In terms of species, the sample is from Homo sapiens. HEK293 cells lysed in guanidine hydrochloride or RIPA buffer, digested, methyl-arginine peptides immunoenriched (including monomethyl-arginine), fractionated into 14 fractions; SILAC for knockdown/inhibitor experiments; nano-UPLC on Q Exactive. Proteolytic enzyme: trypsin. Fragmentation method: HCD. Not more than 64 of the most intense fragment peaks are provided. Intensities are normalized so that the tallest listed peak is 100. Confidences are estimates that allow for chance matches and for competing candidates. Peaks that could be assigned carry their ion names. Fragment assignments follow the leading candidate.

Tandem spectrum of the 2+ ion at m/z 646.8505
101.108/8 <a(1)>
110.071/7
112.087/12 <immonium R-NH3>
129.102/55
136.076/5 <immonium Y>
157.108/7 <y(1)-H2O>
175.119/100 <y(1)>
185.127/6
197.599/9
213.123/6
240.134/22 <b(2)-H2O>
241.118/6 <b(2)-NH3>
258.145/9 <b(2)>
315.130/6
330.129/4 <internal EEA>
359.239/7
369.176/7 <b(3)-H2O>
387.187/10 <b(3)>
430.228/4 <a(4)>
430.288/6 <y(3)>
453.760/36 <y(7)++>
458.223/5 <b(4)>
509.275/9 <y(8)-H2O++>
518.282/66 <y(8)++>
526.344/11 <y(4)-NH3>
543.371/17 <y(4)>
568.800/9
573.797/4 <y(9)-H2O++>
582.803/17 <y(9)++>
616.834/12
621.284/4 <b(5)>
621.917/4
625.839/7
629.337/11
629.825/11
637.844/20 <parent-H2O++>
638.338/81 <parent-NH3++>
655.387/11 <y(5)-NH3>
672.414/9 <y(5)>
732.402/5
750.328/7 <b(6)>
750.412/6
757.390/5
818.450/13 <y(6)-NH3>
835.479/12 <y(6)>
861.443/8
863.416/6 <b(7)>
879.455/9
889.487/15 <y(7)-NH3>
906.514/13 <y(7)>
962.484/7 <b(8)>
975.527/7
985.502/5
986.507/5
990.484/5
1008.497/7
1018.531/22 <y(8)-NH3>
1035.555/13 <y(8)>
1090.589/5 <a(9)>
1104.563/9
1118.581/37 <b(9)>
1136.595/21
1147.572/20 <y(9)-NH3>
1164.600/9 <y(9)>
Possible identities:
  KEEAYELVRR	0.99
Molecular formula: C56H93N17O18; Neutral mass: 1291.686 Da